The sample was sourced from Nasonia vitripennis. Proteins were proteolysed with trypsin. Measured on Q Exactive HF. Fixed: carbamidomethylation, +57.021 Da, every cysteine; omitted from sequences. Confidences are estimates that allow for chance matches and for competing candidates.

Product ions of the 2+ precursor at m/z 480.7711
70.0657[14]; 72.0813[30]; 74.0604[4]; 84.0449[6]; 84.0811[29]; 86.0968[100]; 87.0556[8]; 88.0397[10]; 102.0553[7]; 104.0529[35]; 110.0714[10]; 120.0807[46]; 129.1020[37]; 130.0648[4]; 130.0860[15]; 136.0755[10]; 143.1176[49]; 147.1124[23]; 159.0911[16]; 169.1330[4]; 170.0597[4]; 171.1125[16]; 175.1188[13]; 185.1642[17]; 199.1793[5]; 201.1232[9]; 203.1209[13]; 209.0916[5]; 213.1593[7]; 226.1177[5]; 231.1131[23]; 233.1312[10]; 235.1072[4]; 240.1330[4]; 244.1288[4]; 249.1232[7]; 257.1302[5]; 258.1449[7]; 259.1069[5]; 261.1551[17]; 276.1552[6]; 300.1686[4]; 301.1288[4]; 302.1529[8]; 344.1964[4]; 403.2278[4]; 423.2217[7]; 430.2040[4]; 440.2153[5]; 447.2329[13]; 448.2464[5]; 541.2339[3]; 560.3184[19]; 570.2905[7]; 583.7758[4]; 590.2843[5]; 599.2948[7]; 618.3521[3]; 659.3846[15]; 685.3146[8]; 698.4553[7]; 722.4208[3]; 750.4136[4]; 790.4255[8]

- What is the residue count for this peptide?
  It contains 8 residues.

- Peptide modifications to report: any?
  No reportable modification.

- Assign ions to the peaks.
  147.11: y1, 261.16: y2, 447.23: y3, 560.32: y4, 659.38: y5, 790.43: y6, 171.11: b2, 302.15: b3, 129.10: y1-18, 130.09: y1-17, 244.13: y2-17, 430.20: y3-17, 143.12: a2, 185.16: internal VL-28, 213.16: internal VL, 300.17: internal LW, 301.13: internal WN, 344.20: internal LMV, 72.08: Imm-V, 84.08: Imm-K-17, 86.10: Imm-L/I, 87.06: Imm-N, 104.05: Imm-M, 159.09: Imm-W

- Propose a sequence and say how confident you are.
  GLMVLWNK [0.99]